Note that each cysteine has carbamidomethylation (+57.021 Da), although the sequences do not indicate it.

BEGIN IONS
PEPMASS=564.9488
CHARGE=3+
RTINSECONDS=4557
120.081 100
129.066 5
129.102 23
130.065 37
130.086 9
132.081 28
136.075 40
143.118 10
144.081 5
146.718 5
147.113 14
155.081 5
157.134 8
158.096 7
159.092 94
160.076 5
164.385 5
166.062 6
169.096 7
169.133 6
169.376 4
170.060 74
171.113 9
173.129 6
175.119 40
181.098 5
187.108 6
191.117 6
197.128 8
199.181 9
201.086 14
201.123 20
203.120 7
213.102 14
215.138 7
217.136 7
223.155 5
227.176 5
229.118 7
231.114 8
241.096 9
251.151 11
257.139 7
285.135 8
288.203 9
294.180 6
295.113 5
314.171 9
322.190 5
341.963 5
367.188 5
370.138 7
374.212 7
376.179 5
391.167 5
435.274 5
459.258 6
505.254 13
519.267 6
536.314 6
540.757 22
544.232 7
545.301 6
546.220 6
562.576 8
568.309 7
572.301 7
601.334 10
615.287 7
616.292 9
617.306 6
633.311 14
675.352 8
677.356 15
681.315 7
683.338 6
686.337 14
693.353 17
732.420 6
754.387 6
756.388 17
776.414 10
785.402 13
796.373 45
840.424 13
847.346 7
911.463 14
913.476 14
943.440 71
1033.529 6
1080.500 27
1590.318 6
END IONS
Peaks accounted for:
- y1 +R, 175.119
- y3 +AQ, 374.212
- y4 +M, 505.254
- y5 +Q, 633.311
- y6 +Y, 796.373
- y7 +F, 943.440
- y8 +H, 1080.500
- y8++, 540.757
- y5-NH3, 616.292
- int AEL, 314.171
- immonium F, 120.081
- immonium Y, 136.075
- immonium W, 159.092
Top candidate: WAELLHFYQMAQR
Certainty: high
Mods: none | Calculated mass: 1691.8242 Da | Backbone bonds with an ion: 7 of 12 | Taxon: Ovis aries | Observed mass: 1691.825 Da | Stretches of unproven order: W1-L5, A11-Q12

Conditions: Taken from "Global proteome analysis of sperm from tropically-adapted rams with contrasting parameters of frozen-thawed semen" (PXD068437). The specimen is from Ovis aries. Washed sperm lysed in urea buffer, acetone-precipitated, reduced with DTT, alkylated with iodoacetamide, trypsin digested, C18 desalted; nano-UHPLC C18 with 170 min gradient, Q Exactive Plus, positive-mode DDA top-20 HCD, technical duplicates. Conditions of this sample: strain: hair sheep. Proteins were cut into peptides with trypsin. The instrument used was Q Exactive Plus.